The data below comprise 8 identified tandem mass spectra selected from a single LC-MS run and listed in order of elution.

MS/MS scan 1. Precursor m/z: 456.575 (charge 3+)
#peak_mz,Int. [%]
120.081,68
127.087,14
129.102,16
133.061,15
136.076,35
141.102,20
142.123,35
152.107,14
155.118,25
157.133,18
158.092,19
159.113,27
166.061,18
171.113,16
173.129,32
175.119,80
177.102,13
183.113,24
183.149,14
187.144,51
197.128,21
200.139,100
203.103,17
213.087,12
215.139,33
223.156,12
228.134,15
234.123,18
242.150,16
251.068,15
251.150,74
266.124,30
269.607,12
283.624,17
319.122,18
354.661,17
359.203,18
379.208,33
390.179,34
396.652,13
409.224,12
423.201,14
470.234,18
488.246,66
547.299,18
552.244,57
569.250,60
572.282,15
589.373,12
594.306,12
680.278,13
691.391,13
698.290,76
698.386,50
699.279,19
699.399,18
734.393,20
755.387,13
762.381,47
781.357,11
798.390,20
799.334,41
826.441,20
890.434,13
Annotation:
m/z 158.092: y1-NH3
m/z 175.119: y1
m/z 200.139: a2
m/z 228.134: b2
m/z 359.203: y3-CH4SO
m/z 379.208: LHQ internal
m/z 423.201: y3
m/z 488.246: y4-CH4SO
m/z 552.244: y4
m/z 698.386: y6-CH4SO
m/z 762.381: y6
m/z 826.441: y7-CH4SO
m/z 890.434: y7
Sequence: NILHQPIEM[Oxidation]TR
Estimated confidence: 0.99
Formula: C58H98N18O18S; Explained intensity: 31%; Protein: AGC/PKC/ALPHA protein kinase (PTSG_06585, F2UG86); Location: 512-522

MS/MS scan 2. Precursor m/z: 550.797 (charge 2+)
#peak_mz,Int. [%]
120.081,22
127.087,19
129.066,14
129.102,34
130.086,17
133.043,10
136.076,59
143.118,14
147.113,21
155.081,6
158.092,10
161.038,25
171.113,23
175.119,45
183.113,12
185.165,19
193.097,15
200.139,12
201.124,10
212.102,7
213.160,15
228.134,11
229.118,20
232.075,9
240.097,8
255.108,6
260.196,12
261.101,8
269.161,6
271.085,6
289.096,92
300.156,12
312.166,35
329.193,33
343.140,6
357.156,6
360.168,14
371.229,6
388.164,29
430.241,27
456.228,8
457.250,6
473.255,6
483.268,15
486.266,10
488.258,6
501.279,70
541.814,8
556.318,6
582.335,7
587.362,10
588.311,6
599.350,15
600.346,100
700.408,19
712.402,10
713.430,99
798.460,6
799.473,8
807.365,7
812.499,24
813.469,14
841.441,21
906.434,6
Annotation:
m/z 127.087: PG-CO internal
m/z 133.043: a2
m/z 143.118: VA-CO internal
m/z 155.081: PG internal
m/z 158.092: y1-NH3
m/z 161.038: b2
m/z 171.113: VA internal
m/z 175.119: y1
m/z 185.165: VL-CO internal
m/z 200.139: QV-CO internal
m/z 213.160: VL internal
m/z 228.134: QV internal
m/z 232.075: CQ internal
m/z 261.101: a3
m/z 271.085: b3-H2O
m/z 289.096: b3
m/z 312.166: y3-NH3
m/z 329.193: y3
m/z 360.168: a4
m/z 388.164: b4
m/z 430.241: y4
m/z 483.268: y5-H2O
m/z 501.279: y5
m/z 582.335: y6-H2O
m/z 600.346: y6
m/z 713.430: y7
m/z 812.499: y8
Sequence: GCQVLVATPGR
Estimated confidence: 0.90
Protein: RNA helicase (PTSG_06940, F2UF88); Location: 350-360

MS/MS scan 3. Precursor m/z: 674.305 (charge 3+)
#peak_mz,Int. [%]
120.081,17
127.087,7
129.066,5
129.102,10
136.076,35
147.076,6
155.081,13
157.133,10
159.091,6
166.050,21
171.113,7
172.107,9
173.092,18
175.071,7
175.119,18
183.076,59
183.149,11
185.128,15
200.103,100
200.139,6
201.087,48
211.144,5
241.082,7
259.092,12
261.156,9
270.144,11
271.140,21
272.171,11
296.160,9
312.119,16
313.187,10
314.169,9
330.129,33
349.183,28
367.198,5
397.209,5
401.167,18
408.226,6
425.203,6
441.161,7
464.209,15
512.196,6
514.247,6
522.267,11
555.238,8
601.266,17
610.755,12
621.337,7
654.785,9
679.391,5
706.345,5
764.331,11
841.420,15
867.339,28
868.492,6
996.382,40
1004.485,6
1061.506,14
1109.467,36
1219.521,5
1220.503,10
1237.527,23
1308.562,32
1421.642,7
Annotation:
m/z 136.076: imm(Y)
m/z 147.076: SS-CO internal
m/z 157.133: AL-CO internal
m/z 172.107: a2
m/z 173.092: AE-CO internal
m/z 175.071: SS internal
m/z 175.119: y1
m/z 183.076: b2-NH3
m/z 185.128: AL internal
m/z 200.103: b2
m/z 201.087: AE internal
m/z 241.082: EE-H2O internal
m/z 259.092: EE internal
m/z 271.140: b3
m/z 296.160: EAL-H2O internal
m/z 312.119: AEE-H2O internal
m/z 313.187: LAQ internal
m/z 314.169: EAL internal
m/z 330.129: AEE internal
m/z 349.183: y3
m/z 401.167: AEEA internal
m/z 464.209: y4
m/z 512.196: b5-NH3
m/z 555.238: y9++
m/z 601.266: y5
m/z 610.755: y10-NH3++
m/z 654.785: y11++
m/z 764.331: y6
m/z 867.339: y7
m/z 996.382: y8
m/z 1109.467: y9
m/z 1219.521: y10-H2O
m/z 1220.503: y10-NH3
m/z 1237.527: y10
m/z 1308.562: y11
m/z 1421.642: y12
Sequence: AQAEEALAQLECYHDSSR
Estimated confidence: 0.90
Protein: leucine--tRNA ligase (PTSG_10153, F2UQG4); Location: 448-465

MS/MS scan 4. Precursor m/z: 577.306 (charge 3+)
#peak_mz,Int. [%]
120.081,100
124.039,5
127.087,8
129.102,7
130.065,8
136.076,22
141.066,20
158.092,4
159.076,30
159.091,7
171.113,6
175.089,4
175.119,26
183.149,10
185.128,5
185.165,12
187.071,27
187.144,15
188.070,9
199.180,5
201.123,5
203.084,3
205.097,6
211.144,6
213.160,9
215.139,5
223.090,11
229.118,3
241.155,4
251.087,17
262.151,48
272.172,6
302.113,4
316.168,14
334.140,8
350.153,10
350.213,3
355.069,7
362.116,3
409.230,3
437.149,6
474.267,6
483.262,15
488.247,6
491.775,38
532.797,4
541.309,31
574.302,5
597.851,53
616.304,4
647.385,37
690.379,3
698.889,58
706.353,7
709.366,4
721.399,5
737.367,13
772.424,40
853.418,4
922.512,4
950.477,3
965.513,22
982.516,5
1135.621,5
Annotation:
m/z 120.081: imm(F)
m/z 158.092: y1-NH3
m/z 159.076: a2
m/z 175.089: CV-CO internal
m/z 175.119: y1
m/z 183.149: PL-CO internal
m/z 185.165: VL-CO internal
m/z 187.071: b2
m/z 203.084: CV internal
m/z 211.144: PL internal
m/z 213.160: VL internal
m/z 223.090: FC-CO internal
m/z 251.087: FC internal
m/z 262.151: y2
m/z 316.168: CVL internal
m/z 334.140: b3
m/z 350.153: FCV internal
m/z 437.149: b4
m/z 483.262: y8-NH3++
m/z 488.247: y4
m/z 491.775: y8++
m/z 532.797: y9-NH3++
m/z 541.309: y9++
m/z 597.851: y10++
m/z 616.304: y5
m/z 647.385: y11++
m/z 690.379: y12-NH3++
m/z 698.889: y12++
m/z 721.399: PLRQPE internal
m/z 772.424: y13++
m/z 965.513: y8-NH3
Sequence: GEFCVLVPLRQPESR
Estimated confidence: 0.90
Protein: Eukaryotic translation initiation factor 3 subunit B (PTSG_00926, F2TXW4); Location: 449-463

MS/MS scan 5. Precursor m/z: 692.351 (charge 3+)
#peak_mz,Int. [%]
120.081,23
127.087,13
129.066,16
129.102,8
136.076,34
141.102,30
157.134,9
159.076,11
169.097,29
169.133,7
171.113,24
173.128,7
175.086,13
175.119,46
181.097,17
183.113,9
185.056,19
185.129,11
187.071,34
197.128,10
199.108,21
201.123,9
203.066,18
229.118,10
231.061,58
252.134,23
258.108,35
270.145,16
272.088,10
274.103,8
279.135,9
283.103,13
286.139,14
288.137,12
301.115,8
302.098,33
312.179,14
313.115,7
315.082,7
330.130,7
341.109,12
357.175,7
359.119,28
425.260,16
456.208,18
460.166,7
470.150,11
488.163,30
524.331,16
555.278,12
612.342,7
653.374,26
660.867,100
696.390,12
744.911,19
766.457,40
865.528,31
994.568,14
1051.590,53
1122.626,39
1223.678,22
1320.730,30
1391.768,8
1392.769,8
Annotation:
m/z 129.066: AG internal
m/z 141.102: PA-CO internal
m/z 159.076: DA-CO internal
m/z 169.097: PA internal
m/z 169.133: VP-CO internal
m/z 171.113: PT-CO internal
m/z 175.119: y1
m/z 181.097: PT-H2O internal
m/z 187.071: DA internal
m/z 197.128: VP internal
m/z 199.108: PT internal
m/z 201.123: EV-CO internal
m/z 203.066: a2
m/z 229.118: EV internal
m/z 231.061: b2
m/z 252.134: APT-H2O internal
m/z 258.108: AGE internal
m/z 270.145: APT internal
m/z 274.103: a3
m/z 286.139: GEV internal
m/z 302.098: b3
m/z 312.179: y2
m/z 341.109: b4-H2O
m/z 357.175: AGEV internal
m/z 359.119: b4
m/z 425.260: y3
m/z 456.208: PTAGE internal
m/z 460.166: a5
m/z 470.150: b5-H2O
m/z 488.163: b5
m/z 524.331: y4
m/z 555.278: PTAGEV internal
m/z 612.342: y11++
m/z 653.374: y5
m/z 660.867: y12++
m/z 696.390: y13++
m/z 744.911: y14++
m/z 766.457: y6
m/z 865.528: y7
m/z 994.568: y8
m/z 1051.590: y9
m/z 1122.626: y10
m/z 1223.678: y11
m/z 1320.730: y12
m/z 1391.768: y13
m/z 1392.769: y13 isotope
Sequence: DDAGEVPAPTAGEVIEVLHR
Estimated confidence: 0.99
Formula: C89H143N25O32; Explained intensity: 83%; Protein: AP-1 complex subunit gamma (PTSG_10511, F2UPV6); Location: 421-440

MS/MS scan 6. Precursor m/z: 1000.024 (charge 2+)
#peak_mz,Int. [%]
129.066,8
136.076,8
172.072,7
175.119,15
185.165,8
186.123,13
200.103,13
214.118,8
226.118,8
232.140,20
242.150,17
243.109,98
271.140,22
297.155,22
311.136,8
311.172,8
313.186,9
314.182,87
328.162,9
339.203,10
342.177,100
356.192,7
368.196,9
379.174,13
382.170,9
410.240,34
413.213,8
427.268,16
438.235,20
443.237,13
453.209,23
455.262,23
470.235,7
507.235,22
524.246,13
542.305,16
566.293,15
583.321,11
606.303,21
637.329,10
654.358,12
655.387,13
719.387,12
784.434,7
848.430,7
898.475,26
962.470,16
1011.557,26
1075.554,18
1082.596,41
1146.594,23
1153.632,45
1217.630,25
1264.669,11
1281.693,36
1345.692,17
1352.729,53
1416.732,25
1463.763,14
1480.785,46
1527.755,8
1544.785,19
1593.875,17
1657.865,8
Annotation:
m/z 129.066: b2
m/z 172.072: GN internal
m/z 175.119: y1
m/z 186.123: NV-CO internal
m/z 200.103: QA internal
m/z 214.118: NV internal
m/z 232.140: y2
m/z 242.150: IQ internal
m/z 243.109: b3
m/z 271.140: GNV internal
m/z 313.186: IQA internal
m/z 314.182: a4
m/z 328.162: QAQ internal
m/z 342.177: b4
m/z 379.174: y3
m/z 427.268: a5
m/z 438.235: b5-NH3
m/z 443.237: y4-CH4SO
m/z 455.262: b5
m/z 507.235: y4
m/z 542.305: y5-CH4SO
m/z 566.293: b6-NH3
m/z 583.321: b6
m/z 606.303: y5
m/z 637.329: b7-NH3
m/z 654.358: b7
m/z 655.387: y6-CH4SO
m/z 719.387: y6
m/z 784.434: y7-CH4SO
m/z 848.430: y7
m/z 898.475: y8-CH4SO
m/z 962.470: y8
m/z 1011.557: y9-CH4SO
m/z 1075.554: y9
m/z 1082.596: y10-CH4SO
m/z 1146.594: y10
m/z 1153.632: y11-CH4SO
m/z 1217.630: y11
m/z 1281.693: y12-CH4SO
m/z 1345.692: y12
m/z 1352.729: y13-CH4SO
m/z 1416.732: y13
m/z 1480.785: y14-CH4SO
m/z 1527.755: y14-NH3
m/z 1544.785: y14
m/z 1593.875: y15-CH4SO
m/z 1657.865: y15
Sequence: AGNVIQAQAALNEIVQM[Oxidation]GR
Estimated confidence: 0.99
Formula: C83H143N27O28S; Explained intensity: 84%; Protein: PCI domain-containing protein (PTSG_08410, F2UJL6); Location: 610-628

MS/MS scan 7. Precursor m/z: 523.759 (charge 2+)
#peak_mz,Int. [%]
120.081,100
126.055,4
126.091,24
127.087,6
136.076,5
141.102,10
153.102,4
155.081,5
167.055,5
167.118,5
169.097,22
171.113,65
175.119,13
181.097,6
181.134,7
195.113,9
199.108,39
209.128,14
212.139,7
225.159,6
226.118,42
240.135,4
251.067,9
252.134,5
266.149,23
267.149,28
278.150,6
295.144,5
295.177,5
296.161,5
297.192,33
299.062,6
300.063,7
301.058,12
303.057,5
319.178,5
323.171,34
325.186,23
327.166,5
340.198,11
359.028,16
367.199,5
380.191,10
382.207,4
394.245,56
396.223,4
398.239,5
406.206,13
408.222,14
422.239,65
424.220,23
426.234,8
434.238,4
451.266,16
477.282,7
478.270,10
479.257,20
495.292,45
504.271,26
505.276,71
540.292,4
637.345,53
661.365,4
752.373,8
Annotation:
m/z 120.081: imm(F)
m/z 175.119: y1
m/z 267.149: a2
m/z 295.144: b2
m/z 319.178: y5++
m/z 540.292: y4
m/z 637.345: y5
m/z 752.373: y6
Sequence: FFDPAFFR
Estimated confidence: 0.95
Formula: C54H67N11O11; Explained intensity: 19%; Protein: Proline iminopeptidase (PTSG_12122, F2U7N2); Location: 54-61

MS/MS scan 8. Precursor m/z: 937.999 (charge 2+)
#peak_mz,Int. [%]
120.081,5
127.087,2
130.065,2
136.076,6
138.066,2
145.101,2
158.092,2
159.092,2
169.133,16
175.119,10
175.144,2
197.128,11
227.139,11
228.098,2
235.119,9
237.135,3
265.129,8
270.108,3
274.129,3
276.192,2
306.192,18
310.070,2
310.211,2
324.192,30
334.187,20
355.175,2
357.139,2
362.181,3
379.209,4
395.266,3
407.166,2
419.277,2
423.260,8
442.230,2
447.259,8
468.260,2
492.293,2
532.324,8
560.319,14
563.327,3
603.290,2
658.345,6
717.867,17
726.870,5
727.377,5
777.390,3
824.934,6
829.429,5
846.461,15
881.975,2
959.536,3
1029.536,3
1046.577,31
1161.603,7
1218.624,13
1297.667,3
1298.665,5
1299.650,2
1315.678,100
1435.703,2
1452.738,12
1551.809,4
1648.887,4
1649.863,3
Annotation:
m/z 120.081: imm(F)
m/z 158.092: y1-NH3
m/z 159.092: imm(W)
m/z 169.133: PV-CO internal
m/z 175.119: y1
m/z 197.128: PV internal
m/z 227.139: b2
m/z 235.119: HP internal
m/z 237.135: VH internal
m/z 270.108: PGD internal
m/z 310.211: LPV internal
m/z 324.192: b3
m/z 334.187: PVH internal
m/z 355.175: PWA internal
m/z 357.139: PGDS internal
m/z 362.181: y3-NH3
m/z 379.209: y3
m/z 395.266: a4
m/z 407.166: HPGD internal
m/z 423.260: b4
m/z 468.260: LPWA internal
m/z 492.293: y4
m/z 532.324: a5
m/z 560.319: b5
m/z 563.327: y5
m/z 603.290: PVHPGD internal
m/z 658.345: y12++
m/z 717.867: y13-H2O++
m/z 726.870: y13++
m/z 727.377: y13++ isotope
m/z 824.934: y15++
m/z 846.461: y7
m/z 1029.536: b10
m/z 1046.577: y9
m/z 1161.603: y10
m/z 1218.624: y11
m/z 1297.667: y12-H2O
m/z 1298.665: y12-H2O isotope
m/z 1315.678: y12
m/z 1435.703: y13-NH3
m/z 1452.738: y13
m/z 1551.809: y14
Sequence: [Acetyl]-ALPVHPGDSLPWALGFR
Estimated confidence: 0.99
Formula: C89H131N23O22; Explained intensity: 83%; Protein: Fascin (PTSG_05707, F2UAZ6); Location: 2-18

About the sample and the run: Digest: trypsin.